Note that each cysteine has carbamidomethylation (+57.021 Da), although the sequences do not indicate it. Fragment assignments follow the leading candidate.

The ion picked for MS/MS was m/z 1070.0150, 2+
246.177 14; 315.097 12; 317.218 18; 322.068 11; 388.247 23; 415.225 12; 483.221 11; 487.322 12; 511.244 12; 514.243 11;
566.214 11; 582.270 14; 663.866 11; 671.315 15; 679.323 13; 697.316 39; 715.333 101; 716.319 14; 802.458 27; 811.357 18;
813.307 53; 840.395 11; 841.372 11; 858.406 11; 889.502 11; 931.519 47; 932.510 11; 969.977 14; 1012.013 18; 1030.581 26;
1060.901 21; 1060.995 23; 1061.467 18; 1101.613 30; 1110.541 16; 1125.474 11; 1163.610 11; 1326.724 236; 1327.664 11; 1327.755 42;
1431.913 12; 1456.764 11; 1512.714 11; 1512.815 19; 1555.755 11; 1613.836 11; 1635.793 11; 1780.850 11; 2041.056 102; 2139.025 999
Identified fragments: 246.177 y_2 +VK | 317.218 y_3 +A | 487.322 y_5 +VA | 802.458 y_8 +SLD | 931.519 y_9 +E | 1030.581 y_10 +V | 1101.613 y_11 +A | 1326.724 y_13 +PQ | 663.866 y_13++ | 1512.815 y_15 +GE | 1613.836 y_16 +T | 1780.850 y_17 +S(+79.97) | 813.307 b_8 | 715.333 b_8-H3PO4 | 1110.541 b_12-H3PO4 | 1060.995 precursor-H2O++ | 2139.025 precursor
Plausible peptides: {"LSSAS(+79.97)TGEPQAVESLDVAAVK": "65%", "LSS(+79.97)ASTGEPQAVESLDVAAVK": "15%", "LS(+79.97)SASTGEPQAVESLDVAAVK": "10%"}
These differ only in where the modification sits.
Measured neutral mass: 2138.015 Da

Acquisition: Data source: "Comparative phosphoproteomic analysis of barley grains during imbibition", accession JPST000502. Conditions of this sample: organism: Hordeum vulgare; strain: Golden Promise; material: embryo; extract: phosphopeptide enrichment (HAMMOC, titania). Proteins were subjected to digestion with trypsin. Measurements were performed with TripleTOF 5600 as the instrument.